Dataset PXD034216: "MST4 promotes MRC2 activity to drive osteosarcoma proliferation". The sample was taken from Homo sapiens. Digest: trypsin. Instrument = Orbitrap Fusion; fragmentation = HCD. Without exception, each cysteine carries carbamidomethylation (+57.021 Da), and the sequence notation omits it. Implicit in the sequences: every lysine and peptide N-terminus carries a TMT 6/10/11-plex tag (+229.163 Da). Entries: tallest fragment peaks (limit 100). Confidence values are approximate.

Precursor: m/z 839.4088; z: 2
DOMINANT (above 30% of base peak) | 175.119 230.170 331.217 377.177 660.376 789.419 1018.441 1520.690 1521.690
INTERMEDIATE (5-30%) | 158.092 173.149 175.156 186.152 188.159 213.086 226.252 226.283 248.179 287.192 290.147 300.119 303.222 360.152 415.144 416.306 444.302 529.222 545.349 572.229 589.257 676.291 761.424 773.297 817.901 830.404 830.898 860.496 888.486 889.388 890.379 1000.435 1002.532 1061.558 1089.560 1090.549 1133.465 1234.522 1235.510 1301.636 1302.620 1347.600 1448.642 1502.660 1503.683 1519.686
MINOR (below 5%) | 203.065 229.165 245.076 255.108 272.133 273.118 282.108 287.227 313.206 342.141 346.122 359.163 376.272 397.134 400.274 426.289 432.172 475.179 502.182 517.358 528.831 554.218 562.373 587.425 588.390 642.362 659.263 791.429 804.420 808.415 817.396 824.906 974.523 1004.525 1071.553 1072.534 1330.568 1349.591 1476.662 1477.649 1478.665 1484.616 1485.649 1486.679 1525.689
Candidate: TLTDEVNSPDSDR
Match probability: 0.99
Next best: n/a
Modified residues: only the fixed ones | Elemental formula: C65[13C]4H113N18[15N]O29 | Calculated mass: 1676.8056 Da | Error: -1.5 ppm | Bonds covered: 11 of 12 | From protein: SWI/SNF complex subunit SMARCC2 (SMARCC2, Q8TAQ2) | Protein positions: 276-288 | Protein's organism: Homo sapiens | Neutral mass: 1676.803 Da | Order not shown by the fragments: P9-D10
Annotated peaks:
  175.12 y1
  377.18 y3
  230.17 intact tag
  660.38 b4
  331.22 b1
  789.42 b5
  1018.44 y9
  888.49 b6
  444.30 b2
  303.22 a1
  1002.53 b7
  572.23 y5-NH3
  1347.60 y12
  1234.52 y11
  589.26 y5
  158.09 y1-NH3
  1089.56 b8
  830.90 prec-NH3^2
  676.29 y6
  1133.47 y10
  1301.64 b10
  545.35 b3
  830.40 prec-H2O^2
  415.14 internal PDSD
  761.42 a5
  300.12 internal SPD
  416.31 a2
  860.50 a6
  773.30 y7-NH3
  290.15 y2
  213.09 internal PD
  360.15 y3-NH3
  1000.44 y9-H2O
  1061.56 a8
  475.18 y4-NH3
  273.12 y2-NH3
  1071.55 b8-H2O
  426.29 b2-H2O
  659.26 y6-NH3
  203.07 internal DS
  359.16 y3-H2O
  346.12 internal TDE
  1486.68 b12-NH3
  642.36 b4-H2O
  1072.53 b8-NH3
  272.13 y2-H2O
  517.36 a3
  1330.57 y12-NH3
  282.11 internal SPD-H2O
  245.08 internal DE